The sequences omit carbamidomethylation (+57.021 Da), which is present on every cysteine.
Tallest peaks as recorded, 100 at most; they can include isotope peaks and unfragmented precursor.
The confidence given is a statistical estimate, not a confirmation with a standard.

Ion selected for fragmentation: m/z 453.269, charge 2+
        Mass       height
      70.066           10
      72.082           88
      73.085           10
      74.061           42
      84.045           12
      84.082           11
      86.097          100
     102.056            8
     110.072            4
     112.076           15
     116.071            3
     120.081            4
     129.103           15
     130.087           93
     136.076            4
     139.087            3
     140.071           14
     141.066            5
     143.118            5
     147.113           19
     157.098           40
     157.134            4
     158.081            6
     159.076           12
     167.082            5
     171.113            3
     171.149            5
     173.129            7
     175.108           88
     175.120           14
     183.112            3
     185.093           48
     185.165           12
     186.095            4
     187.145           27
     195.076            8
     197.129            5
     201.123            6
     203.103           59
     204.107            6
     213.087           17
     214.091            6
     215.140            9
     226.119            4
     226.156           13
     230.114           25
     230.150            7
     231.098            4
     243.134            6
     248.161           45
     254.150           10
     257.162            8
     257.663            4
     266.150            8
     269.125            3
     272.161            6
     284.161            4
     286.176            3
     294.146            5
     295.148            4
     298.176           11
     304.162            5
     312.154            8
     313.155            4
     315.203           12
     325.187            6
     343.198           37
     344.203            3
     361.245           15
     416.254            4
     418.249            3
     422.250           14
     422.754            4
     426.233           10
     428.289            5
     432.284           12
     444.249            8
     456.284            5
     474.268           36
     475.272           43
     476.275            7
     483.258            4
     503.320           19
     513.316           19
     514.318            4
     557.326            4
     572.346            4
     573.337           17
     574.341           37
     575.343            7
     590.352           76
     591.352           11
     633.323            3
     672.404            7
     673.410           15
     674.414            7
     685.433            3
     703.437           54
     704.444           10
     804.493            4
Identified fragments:
y1: 147.113
y2: 248.161
y3: 361.245
y4: 432.284
y5: 503.320
y6: 590.352
y7: 703.437
b2: 203.103
y1-H2O: 129.103
y1-NH3: 130.087
y2-H2O: 230.150
y6-H2O: 572.346
y7-H2O: 685.433
b2-H2O: 185.093
b3-H2O: 298.176
a1: 74.061
a2: 175.108
internal SA-H2O: 141.066
internal SA: 159.076
internal LS-CO: 173.129
internal LS-H2O: 183.112
internal TL-CO: 187.145
internal TL-H2O: 197.129
internal LS: 201.123
internal TL: 215.140
internal SAA: 230.114
internal LSA-H2O: 254.150
internal LSA: 272.161
internal AIT: 286.176
internal LSAA: 343.198
imm(K-NH3): 84.082
imm(L/I): 86.097
b2-H2O M+1: 186.095
b2 M+1: 204.107
internal LSAA M+1: 344.203
y6 M+1: 591.352
y7 M+1: 704.444
Candidates:
  TTLSAAITK - 99%
Monoisotopic mass: 904.5229 Da; Cleavages seen: 7 of 8; Protein: Elongation factor Tu (FUG_LOCUS122190, A0A2H3HLZ4); Position in protein: 69-77; Stretches of unproven order: none

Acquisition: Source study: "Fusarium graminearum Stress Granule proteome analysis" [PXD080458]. Source species: Fusarium graminearum. Experimental condition: extract: stress granule-enriched fraction. The protein sample was treated with trypsin for digestion. Source instrument: Q Exactive.